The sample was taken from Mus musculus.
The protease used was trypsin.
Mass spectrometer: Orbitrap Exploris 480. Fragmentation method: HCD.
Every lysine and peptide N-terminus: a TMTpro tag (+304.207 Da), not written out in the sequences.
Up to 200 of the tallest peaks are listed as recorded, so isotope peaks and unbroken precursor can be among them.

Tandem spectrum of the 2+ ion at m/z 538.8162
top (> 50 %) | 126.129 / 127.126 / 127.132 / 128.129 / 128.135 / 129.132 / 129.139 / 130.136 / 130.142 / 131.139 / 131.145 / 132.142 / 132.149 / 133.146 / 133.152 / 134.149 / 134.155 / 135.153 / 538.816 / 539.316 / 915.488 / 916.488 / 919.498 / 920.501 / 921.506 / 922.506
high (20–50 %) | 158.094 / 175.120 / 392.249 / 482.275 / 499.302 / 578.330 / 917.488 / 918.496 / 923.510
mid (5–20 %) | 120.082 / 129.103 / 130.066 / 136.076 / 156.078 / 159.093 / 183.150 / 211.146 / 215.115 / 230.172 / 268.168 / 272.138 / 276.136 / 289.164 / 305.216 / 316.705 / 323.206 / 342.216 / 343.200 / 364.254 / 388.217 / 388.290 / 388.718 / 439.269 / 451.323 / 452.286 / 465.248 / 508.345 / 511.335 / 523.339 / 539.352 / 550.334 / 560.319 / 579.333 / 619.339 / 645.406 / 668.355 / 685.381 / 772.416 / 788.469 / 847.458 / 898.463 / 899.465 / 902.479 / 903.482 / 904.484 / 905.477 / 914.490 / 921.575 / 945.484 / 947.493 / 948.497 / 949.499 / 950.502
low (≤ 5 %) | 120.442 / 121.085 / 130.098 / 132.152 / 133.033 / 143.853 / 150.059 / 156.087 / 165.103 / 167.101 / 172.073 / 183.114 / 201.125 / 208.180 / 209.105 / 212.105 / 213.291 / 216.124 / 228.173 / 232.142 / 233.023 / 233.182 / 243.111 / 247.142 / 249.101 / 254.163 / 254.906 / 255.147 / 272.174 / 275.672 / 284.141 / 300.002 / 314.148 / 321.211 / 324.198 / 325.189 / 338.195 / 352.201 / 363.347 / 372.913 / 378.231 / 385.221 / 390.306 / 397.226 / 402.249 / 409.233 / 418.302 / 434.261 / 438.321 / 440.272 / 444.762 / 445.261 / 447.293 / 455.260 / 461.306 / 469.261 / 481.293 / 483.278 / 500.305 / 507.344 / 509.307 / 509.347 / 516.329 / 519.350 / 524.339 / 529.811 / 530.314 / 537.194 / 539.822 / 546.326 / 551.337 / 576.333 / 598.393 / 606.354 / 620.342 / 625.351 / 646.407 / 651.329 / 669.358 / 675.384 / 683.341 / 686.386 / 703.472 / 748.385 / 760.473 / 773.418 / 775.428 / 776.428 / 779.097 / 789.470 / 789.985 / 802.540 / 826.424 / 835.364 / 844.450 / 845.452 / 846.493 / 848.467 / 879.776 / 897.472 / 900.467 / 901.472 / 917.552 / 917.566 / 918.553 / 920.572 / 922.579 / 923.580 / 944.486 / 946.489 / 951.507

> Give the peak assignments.
175.120 y1+ +R
232.142 y2+ +G
289.164 y3+ +G
402.249 y4+ +L
499.302 y5+ +P
685.381 y6+ +W
392.249 b1+ +S
578.330 b2+ +W
675.384 b3+ +P
788.469 b4+ +L
158.094 y1-NH3+
215.115 y2-NH3+
272.138 y3-NH3+
385.221 y4-NH3+
482.275 y5-NH3+
668.355 y6-NH3+
560.319 b2-H2O+
364.254 a1+
550.334 a2+
760.473 a4+
529.811 p-H2O++
538.816 p++
268.168 int(PLG)
325.189 int(PLGG)
397.226 int(WPL)
159.093 Imm-W
305.216 tag ion
126.129 reporter
127.126 reporter
127.132 reporter
128.129 reporter
128.135 reporter
129.132 reporter
129.139 reporter
130.136 reporter
130.142 reporter
131.139 reporter
131.145 reporter
132.142 reporter
132.149 reporter
132.152 reporter
133.146 reporter
133.152 reporter
134.149 reporter
134.155 reporter
135.153 reporter
483.278 y5-NH3+ isotope
500.305 y5+ isotope
530.314 p-H2O++ isotope
539.316 p++ isotope
539.822 p++ 2nd isotope
551.337 a2+ isotope
579.333 b2+ isotope
669.358 y6-NH3+ isotope
686.386 y6+ isotope
789.470 b4+ isotope

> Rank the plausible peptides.
SWPLGGR (confidence 99%)

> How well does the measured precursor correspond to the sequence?
+7.4 ppm, based on a calculated m/z of 538.8122.

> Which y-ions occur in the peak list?
y1, y2, y3, y4, y5 and y6.

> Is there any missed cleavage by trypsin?
Missed sites: 0.